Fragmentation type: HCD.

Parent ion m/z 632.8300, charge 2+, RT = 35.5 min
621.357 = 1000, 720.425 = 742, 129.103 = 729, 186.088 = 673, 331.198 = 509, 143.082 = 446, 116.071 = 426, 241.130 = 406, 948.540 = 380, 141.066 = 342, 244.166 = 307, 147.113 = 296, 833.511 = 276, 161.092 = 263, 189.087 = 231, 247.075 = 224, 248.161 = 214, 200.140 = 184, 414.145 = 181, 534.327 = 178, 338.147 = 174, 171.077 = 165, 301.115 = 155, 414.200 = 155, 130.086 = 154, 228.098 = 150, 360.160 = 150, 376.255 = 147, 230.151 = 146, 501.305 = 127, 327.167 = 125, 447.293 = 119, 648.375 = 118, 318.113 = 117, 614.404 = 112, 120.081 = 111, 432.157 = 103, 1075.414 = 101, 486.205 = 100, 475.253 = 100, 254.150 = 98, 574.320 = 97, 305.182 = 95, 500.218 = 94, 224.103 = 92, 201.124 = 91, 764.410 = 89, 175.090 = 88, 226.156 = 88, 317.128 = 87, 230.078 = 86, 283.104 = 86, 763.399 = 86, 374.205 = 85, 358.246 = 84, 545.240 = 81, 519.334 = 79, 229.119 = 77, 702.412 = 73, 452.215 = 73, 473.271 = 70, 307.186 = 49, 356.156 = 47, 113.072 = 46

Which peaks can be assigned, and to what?
m/z 147.11: y1 +K
m/z 248.16: y2 +T
m/z 376.26: y3 +K
m/z 447.29: y4 +A
m/z 534.33: y5 +S
m/z 621.36: y6 +S
m/z 720.43: y7 +V
m/z 833.51: y8 +L
m/z 948.54: y9 +D
m/z 186.09: b3 +GGA
m/z 317.13: b4 +M
m/z 432.16: b5 +D
m/z 545.24: b6 +L
m/z 129.10: y1-H2O
m/z 130.09: y1-NH3
m/z 230.15: y2-H2O
m/z 358.25: y3-H2O
m/z 702.41: y7-H2O
m/z 414.15: b5-H2O
m/z 318.11: internal AMD
m/z 360.16: internal MDL
m/z 374.21: internal SSAK

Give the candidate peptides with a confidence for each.
1. GGAMDLVSSAKTK: confident

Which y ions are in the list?
y1, y2, y3, y4, y5, y6, y7, y8 and y9.

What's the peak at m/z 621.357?
The peak at m/z 621.357 is the ion y6, which here means the last 6 residues (SSAKTK), charge 1+.

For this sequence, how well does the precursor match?
The m/z should be 632.8319 in theory, so the error is -3.0 ppm.

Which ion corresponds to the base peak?
The signal at m/z 621.357 corresponds to y6, namely the last 6 residues (SSAKTK), charge 1+.